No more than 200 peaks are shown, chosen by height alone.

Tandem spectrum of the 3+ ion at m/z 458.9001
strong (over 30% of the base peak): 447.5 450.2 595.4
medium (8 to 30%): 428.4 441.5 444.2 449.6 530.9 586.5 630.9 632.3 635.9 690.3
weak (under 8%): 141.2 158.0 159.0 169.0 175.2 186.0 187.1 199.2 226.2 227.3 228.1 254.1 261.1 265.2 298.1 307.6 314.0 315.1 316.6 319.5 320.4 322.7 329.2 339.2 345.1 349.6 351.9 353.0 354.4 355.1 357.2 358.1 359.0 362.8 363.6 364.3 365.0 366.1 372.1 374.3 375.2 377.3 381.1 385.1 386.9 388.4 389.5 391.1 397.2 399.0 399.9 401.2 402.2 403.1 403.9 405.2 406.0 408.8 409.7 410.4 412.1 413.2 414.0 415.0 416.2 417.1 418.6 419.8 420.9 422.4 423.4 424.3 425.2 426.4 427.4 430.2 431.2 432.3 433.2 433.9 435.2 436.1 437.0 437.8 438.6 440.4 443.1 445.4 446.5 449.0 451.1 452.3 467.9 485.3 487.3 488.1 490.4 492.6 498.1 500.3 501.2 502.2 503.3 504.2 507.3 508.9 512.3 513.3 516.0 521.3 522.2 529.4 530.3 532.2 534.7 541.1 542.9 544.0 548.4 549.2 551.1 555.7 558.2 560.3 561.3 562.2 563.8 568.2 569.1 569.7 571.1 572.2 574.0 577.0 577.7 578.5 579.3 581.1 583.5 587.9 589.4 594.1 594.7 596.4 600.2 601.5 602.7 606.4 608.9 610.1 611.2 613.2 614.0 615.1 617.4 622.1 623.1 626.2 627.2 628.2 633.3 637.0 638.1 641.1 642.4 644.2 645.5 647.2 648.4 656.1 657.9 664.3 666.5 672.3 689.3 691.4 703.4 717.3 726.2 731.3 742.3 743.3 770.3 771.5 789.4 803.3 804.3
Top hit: NAESNKVEELNK
Estimated confidence: 0.99
Mods: none
Chemical formula: C56H95N17O23
Monoisotopic mass: 1373.6787 Da
Precursor error: -0.1 ppm
Explained intensity: 33%
Source protein: C4-dicarboxylate-binding periplasmic protein DctP (dctP, Q9KQR9)
Organism: Vibrio cholerae
Observed mass: 1373.678 Da
Order taken from the database: K6-V7, L10-K12
Matched peaks: 186.0 b(2), 315.1 b(3), 374.3 y(3), 375.2 y(3) 13C, 430.2 y(7)++, 487.3 y(8)++, 503.3 y(4), 504.2 y(4) 13C, 530.9 y(9)++, 586.5 y(10)-H2O++, 595.4 y(10)++, 630.9 y(11)++, 632.3 y(5), 633.3 y(5) 13C

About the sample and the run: Source species: Vibrio cholerae. Experimental condition: strain: N16961 (El Tor O1); material: culture supernatant; genotype: wild type; medium: LB broth; fraction: gel segment 10. The enzyme used for digestion was trypsin. The instrument was LTQ Orbitrap Velos. Expect fragment mass errors of up to 0.5 m/z.